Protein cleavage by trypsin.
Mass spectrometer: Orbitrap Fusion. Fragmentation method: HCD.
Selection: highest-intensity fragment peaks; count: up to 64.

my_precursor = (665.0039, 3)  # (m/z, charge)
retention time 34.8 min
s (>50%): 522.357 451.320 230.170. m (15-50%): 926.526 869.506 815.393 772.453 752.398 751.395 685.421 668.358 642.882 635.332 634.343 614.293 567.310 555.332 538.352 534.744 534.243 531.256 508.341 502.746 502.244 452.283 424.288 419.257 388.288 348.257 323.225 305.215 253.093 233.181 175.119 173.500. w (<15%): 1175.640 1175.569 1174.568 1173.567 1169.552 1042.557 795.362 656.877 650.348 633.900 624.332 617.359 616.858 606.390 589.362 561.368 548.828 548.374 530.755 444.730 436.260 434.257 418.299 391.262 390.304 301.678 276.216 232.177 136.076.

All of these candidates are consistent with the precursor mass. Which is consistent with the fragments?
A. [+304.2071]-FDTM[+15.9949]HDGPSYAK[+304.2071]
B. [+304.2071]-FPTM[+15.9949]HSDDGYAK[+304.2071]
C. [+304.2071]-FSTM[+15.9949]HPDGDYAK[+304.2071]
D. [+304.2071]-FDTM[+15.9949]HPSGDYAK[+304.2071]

A.

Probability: 99%
Fragment annotation:
136.076 immonium Y
305.215 cleaved tag
424.288 a1
451.320 y1
452.283 b1
522.357 y2
534.243 b6^2
534.744 b6^2 M+1
567.310 b2
650.348 b3-18
668.358 b3
685.421 y3
751.395 b4-64
772.453 y4
815.393 b4
869.506 y5
926.526 y6